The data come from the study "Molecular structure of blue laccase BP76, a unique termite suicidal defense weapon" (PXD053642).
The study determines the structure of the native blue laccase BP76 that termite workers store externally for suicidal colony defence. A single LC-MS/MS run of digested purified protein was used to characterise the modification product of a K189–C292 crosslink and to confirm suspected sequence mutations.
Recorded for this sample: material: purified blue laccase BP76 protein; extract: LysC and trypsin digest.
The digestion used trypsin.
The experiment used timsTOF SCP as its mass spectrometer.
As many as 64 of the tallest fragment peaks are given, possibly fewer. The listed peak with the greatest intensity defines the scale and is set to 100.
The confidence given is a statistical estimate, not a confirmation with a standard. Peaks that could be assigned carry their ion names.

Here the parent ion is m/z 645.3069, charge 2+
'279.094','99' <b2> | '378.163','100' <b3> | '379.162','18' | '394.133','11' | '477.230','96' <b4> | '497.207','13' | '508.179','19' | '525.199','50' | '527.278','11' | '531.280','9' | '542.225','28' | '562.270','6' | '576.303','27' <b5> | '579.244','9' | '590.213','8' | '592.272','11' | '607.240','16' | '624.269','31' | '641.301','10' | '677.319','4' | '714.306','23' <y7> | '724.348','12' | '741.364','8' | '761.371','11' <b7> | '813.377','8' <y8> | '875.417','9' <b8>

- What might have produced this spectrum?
  1) YDVVVNANQNPG 99%